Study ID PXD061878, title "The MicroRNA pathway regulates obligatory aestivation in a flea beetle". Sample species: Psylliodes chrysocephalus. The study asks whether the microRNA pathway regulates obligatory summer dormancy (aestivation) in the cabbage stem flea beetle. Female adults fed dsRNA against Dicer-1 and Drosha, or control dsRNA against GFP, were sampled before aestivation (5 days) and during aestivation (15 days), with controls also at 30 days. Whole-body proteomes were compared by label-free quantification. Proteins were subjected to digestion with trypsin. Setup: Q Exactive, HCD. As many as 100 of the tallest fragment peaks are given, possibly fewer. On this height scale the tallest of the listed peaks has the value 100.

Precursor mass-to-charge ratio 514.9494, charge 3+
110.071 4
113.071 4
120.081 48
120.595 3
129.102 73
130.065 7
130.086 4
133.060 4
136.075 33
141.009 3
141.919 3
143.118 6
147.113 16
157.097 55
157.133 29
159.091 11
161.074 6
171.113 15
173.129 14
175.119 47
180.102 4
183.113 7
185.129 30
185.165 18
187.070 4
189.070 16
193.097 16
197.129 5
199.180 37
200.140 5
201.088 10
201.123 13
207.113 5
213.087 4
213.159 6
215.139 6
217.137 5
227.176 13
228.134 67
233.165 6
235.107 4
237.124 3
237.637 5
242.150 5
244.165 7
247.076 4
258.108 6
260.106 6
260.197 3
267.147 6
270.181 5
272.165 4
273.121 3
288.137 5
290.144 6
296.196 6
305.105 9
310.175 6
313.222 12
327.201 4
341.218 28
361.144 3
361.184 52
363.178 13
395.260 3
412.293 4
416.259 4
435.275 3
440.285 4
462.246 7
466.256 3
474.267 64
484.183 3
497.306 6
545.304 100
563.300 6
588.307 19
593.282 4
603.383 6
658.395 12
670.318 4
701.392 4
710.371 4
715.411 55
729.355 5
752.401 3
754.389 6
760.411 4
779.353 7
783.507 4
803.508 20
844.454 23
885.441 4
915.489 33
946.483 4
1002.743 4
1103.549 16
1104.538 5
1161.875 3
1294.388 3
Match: GVALVGMAEGLALADR, near certain
Chemical formula: C66H115N19O21S | Calculated mass: 1541.8236 Da | Precursor mass error: +1.8 ppm | Observed mass: 1541.826 Da | Residues whose order the peaks leave open: G1-V2
Assigned peaks:
- 545.304: y5
- 129.102: a2
- 228.134: b3
- 474.267: y4
- 157.097: b2
- 715.411: y7
- 361.184: y3
- 175.119: y1
- 915.489: y9
- 185.129: int AL
- 157.133: int AL-CO
- 341.218: b4
- 844.454: y8
- 185.165: int LV-CO
- 189.070: int GM
- 1103.549: y11
- 171.113: int VA
- 313.222: a4
- 658.395: y6
- 201.088: int AE
- 143.118: int VA-CO
- 260.106: int GMA
- 213.159: int LV
- 497.306: b6
- 290.144: y2
- 161.074: int GM-CO
- 258.108: int AEG
- 288.137: int VGM
- 270.181: int LVG
- 200.140: a3
- 242.150: int GLA
- 237.637: y4 2+
- 440.285: b5
- 187.070: int EG
- 885.441: b10
- 412.293: a5
- 273.121: y2-NH3